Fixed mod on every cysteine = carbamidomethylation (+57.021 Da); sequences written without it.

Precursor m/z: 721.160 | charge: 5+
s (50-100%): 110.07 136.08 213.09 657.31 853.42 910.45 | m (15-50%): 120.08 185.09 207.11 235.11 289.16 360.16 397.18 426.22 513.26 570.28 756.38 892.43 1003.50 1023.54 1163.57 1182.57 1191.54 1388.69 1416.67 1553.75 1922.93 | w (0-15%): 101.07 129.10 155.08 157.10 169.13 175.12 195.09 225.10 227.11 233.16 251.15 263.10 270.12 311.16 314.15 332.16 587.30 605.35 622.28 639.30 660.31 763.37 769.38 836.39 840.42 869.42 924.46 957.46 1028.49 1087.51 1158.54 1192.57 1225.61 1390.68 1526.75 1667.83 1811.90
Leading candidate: YALTRPEGDTSPQHLAGQPSPDFLLGPVSGSHGGR
How sure: almost certain
Mods: none
Formula: C157H241N47O51
Calculated mass: 3600.7710 Da
Residues the ladder does not order: Y1-A2, L3-R5, P6-E7, G8-D9, T10-S11, P12-Q13, L15-A16, G17-Q18, P19-L24
Annotated peaks: 101.07 imm. Q, 110.07 imm. H, 120.08 imm. F, 136.08 imm. Y, 155.08 internal GP, 157.10 internal SP-CO, 175.12 y1+, 185.09 internal SP, 195.09 internal HG, 207.11 a2+, 213.09 internal PD, 225.10 internal SH, 235.11 b2+, 251.15 internal HL, 289.16 y3+, 360.16 internal PDF, 397.18 internal PSPD, 426.22 y4+, 513.26 y5+, 570.28 y6+, 605.35 b5+, 639.30 y7-H2O+, 657.31 y7+, 756.38 y8+, 836.39 y9-NH3+, 840.42 y17++, 853.42 y9+, 869.42 b16++, 892.43 y10-H2O+, 910.45 y10+, 924.46 y28+++, 1003.50 b9+, 1023.54 y11+, 1087.51 b10-NH3+, 1163.57 a11+, 1191.54 b11+, 1388.69 a13+, 1416.67 b13+, 1553.75 b14+, 1922.93 b18+

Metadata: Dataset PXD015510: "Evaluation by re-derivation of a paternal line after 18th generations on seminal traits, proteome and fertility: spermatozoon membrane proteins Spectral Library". The sample analysed here came from Oryctolagus cuniculus cuniculus. Experimental condition: strain: paternal line R; material: spermatozoa. The protein sample was treated with trypsin for digestion. Source instrument: TripleTOF 5600.